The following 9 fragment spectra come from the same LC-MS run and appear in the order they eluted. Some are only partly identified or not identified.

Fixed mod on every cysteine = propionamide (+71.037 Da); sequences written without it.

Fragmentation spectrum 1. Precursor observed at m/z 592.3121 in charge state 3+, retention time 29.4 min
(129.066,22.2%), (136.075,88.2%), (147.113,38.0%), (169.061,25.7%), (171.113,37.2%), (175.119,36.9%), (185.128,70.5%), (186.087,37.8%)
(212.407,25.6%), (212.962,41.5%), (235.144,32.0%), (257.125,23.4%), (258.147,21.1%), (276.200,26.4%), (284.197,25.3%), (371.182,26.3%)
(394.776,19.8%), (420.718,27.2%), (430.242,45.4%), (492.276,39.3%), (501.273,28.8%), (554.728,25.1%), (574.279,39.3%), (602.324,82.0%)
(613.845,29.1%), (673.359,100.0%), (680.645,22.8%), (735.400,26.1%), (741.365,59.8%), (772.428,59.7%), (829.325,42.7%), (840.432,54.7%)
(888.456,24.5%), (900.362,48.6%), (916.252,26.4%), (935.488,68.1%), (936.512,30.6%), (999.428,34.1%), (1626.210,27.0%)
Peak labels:
  175.12 y1 +R
  430.24 y4 +SPA
  501.27 y5 +A
  602.32 y6 +T
  673.36 y7 +A
  772.43 y8 +V
  935.49 y9 +Y
  741.37 b7
  371.18 b7++
  840.43 b8 +V
  420.72 b8++
  171.11 internal-AV
  136.08 imm(Y)
Best match: GRAVDNQVYVATASPAR (99%)
Precursor mass error: +1.3 ppm
Explained intensity: 46%
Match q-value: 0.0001

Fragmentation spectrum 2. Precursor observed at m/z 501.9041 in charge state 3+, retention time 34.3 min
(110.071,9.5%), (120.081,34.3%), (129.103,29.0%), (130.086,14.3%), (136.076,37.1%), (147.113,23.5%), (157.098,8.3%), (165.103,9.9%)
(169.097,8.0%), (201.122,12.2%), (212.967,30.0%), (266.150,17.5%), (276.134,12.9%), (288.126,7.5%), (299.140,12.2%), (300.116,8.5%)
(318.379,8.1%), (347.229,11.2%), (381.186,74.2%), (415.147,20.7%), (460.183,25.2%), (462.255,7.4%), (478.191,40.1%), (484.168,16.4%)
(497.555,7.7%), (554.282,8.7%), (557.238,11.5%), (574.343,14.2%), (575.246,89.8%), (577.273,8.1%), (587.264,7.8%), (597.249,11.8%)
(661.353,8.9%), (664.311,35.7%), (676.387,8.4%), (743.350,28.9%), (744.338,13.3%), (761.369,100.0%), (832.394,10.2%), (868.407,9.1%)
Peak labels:
  147.11 y1 +K
  347.23 y3 +SI
  462.26 y4 +D
  577.27 y5 +D
  664.31 y6 +S
  761.37 y7 +P
  381.19 y7++
  832.39 y8 +A
  276.13 b2 +FQ
  478.19 b4 +SD
  575.25 b5 +P
  129.10 y1-H2O
  130.09 y1-NH3
  744.34 y7-NH3
  460.18 b4-H2O
  557.24 b5-H2O
  169.10 internal-PA
  201.12 internal-SI
  266.15 internal-PPA
  415.15 internal-PSDD
  120.08 imm(F)
Best match: FQSDPPAPSDDSIK (99%)
Precursor mass error: +1.0 ppm
Explained intensity: 70%
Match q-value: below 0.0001

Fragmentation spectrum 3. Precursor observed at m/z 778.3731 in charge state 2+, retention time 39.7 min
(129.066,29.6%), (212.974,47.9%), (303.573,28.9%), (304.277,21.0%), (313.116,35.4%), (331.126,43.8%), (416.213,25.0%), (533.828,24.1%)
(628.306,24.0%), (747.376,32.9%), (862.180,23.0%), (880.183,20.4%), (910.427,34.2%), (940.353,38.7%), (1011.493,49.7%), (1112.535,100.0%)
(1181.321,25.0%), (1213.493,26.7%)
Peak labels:
  747.38 y6
  1011.49 y8 +TY
  1112.54 y9 +T
  129.07 b2 +GA
  331.13 b4 +DS
  910.43 b9
  313.12 b4-H2O
  628.31 b7-H2O
Best match: GADSITTYTFNTHK (90%)
Precursor mass error: +0.1 ppm
Explained intensity: 55%
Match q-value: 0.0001

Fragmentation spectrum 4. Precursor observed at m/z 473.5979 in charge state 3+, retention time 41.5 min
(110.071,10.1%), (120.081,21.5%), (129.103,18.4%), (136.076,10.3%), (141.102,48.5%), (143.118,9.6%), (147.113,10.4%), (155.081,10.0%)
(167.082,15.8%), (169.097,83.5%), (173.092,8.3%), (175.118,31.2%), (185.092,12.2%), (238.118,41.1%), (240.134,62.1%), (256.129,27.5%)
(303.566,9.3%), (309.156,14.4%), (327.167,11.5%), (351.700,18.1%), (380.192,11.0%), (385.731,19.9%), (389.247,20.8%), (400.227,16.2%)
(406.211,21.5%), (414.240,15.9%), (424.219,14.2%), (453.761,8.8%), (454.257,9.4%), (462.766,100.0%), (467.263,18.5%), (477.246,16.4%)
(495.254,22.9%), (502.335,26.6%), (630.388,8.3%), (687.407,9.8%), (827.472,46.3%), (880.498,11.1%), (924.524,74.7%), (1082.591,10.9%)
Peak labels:
  175.12 y1 +R
  827.47 y8
  414.24 y8++
  924.52 y9 +P
  462.77 y9++
  169.10 b2 +AP
  240.13 b3 +A
  327.17 b4 +S
  424.22 b5 +P
  495.25 b6 +A
  453.76 y9-H2O++
  454.26 y9-NH3++
  309.16 b4-H2O
  406.21 b5-H2O
  477.25 b6-H2O
  141.10 a2
  467.26 a6
  167.08 internal-SP-H2O
  185.09 internal-SP
  238.12 internal-PAS-H2O
  256.13 internal-PAS
Best match: APASPAPAALPSGRR (90%)
Precursor mass error: -5.0 ppm
Explained intensity: 73%
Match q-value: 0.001

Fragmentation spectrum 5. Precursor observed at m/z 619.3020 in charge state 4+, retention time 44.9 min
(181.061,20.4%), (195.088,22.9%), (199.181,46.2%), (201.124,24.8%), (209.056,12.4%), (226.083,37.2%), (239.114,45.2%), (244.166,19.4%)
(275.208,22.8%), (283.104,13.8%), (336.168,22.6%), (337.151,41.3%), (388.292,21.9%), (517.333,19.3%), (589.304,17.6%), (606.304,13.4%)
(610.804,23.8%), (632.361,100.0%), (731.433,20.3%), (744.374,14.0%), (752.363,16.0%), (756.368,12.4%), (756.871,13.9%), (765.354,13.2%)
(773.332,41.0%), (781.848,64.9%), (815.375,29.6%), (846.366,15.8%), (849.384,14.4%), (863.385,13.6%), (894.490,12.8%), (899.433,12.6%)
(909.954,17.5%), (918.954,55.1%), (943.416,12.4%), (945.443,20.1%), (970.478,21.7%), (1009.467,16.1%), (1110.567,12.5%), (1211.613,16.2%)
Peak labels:
  275.21 y2 +KK
  388.29 y3 +I
  517.33 y4 +E
  632.36 y5 +D
  731.43 y6 +V
  894.49 y7 +Y
  1110.57 y9 +TD
  1211.61 y10 +T
  756.37 y12++ +YH
  918.95 y15++ +PID
  744.37 y19+++
  909.95 y15-H2O++
  226.08 b2-H2O
  283.10 b3-H2O
  945.44 b9-H2O
  781.85 b14-H2O++
  863.39 b15-H2O++
  201.12 internal-VT
  239.11 internal-TH
  336.17 internal-THP
  756.87 y12++ isotope
Best match: ENGVTHPIDYHTTDYVDEIKK (99%)
Precursor mass error: +1.1 ppm
Explained intensity: 59%
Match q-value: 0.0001

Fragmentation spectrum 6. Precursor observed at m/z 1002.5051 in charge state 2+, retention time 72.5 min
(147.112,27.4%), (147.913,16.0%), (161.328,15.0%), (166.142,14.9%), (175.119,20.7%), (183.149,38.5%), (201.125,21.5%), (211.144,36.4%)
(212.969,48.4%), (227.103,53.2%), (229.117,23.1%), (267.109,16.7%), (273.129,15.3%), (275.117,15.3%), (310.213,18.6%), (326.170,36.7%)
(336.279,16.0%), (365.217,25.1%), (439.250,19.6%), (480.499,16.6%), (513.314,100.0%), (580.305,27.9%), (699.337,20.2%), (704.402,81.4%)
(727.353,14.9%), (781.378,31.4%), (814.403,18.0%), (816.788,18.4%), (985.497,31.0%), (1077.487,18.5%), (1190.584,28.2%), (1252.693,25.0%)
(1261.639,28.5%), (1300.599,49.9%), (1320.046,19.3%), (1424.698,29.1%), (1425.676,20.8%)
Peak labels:
  147.11 y1 +K
  365.22 y3 +AF
  704.40 y6 +PLE
  1190.58 y10
  1261.64 y11 +A
  1424.70 y12 +Y
  781.38 y13++ +H
  201.13 b2 +TV
  580.31 b5 +LEH
  814.40 b7 +YA
  1300.60 b11
  699.34 b12++ +P
  326.17 internal-DPL
Best match: TVLEHYALEEDPLEAFK (99%)
Precursor mass error: +3.4 ppm
Explained intensity: 40%
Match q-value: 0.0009

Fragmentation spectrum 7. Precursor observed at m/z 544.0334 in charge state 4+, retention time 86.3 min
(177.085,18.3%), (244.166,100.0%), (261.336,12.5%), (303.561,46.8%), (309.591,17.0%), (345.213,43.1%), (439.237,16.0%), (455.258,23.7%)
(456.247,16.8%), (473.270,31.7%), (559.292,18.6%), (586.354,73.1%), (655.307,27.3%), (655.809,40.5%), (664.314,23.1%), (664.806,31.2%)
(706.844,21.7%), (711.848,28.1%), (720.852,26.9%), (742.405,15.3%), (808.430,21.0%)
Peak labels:
  244.17 y2 +PK
  345.21 y3 +T
  473.27 y4 +Q
  586.35 y5 +L
  742.41 y13++
  559.29 b5
  664.31 b12++
  720.85 b13++ +L
  455.26 y4-H2O
  456.25 y4-NH3
  655.31 b12-H2O++
  655.81 b12-NH3++
  711.85 b13-H2O++
Best match: LKGEMMDLQHGSLFLQTPK (90%)
Precursor mass error: -1.2 ppm
Explained intensity: 72%
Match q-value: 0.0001

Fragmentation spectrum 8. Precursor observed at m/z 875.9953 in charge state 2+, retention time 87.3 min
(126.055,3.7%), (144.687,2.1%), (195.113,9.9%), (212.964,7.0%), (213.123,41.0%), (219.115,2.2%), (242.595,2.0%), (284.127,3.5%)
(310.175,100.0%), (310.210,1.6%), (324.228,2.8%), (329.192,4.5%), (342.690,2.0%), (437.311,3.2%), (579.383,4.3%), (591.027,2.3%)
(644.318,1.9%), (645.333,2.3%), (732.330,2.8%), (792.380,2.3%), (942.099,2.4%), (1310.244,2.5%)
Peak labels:
  213.12 y2 +PP
  310.18 y3 +P
  219.12 b2 +FA
  195.11 y2-H2O
  324.23 internal-PLL
  437.31 internal-PLLL
  579.38 internal-PLLLAA
Best match: FALTMDLAPLLLAAPPP (60%); alternatively another sequence or form (40%)

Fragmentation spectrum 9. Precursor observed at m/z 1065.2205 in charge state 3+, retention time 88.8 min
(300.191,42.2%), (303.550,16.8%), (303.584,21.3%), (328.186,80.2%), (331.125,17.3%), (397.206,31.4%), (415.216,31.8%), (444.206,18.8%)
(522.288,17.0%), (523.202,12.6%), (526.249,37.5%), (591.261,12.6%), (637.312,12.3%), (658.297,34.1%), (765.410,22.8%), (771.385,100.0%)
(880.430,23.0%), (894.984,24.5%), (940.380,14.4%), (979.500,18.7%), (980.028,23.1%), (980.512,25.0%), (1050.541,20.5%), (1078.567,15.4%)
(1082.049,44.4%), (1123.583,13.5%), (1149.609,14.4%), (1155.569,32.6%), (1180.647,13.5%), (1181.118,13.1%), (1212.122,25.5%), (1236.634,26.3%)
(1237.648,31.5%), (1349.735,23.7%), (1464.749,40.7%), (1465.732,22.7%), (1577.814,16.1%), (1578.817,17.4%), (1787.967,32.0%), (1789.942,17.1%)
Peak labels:
  522.29 y4
  637.31 y5 +D
  765.41 y6 +K
  880.43 y7 +D
  979.50 y8 +V
  1078.57 y9 +V
  1149.61 y10 +A
  1236.63 y11 +S
  1349.74 y12 +I
  1464.75 y13 +D
  1577.81 y14 +L
  1787.97 y16 +PL
  980.03 y18++ +GN
  1082.05 y20++ +GM(ox)
  1155.57 y21++ +F
  1212.12 y22++ +L
  328.19 b3 +(ac)-TAI
  415.22 b4 +S
  658.30 b6 +EN
  771.39 b7 +I
  1123.58 y21-CH4SO++
  397.21 b4-H2O
  526.25 b5-H2O
  300.19 a3
  331.13 internal-SEN
  444.21 internal-ISEN
  1237.65 y11 isotope
  1578.82 y14 isotope
Best match: (ac)-TAISENILFGM(ox)GNPLLDISAVVDKDFLDK (99%)
Precursor mass error: +4.1 ppm
Explained intensity: 80%
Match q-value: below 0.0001

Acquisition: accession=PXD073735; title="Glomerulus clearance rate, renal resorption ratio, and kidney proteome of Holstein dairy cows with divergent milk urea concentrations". Sampled organism(s): Bos taurus. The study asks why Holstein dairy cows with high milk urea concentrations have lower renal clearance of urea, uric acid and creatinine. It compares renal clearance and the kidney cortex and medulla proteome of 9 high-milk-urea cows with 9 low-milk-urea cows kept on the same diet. For digestion, trypsin was used. Data acquired on Q Exactive HF.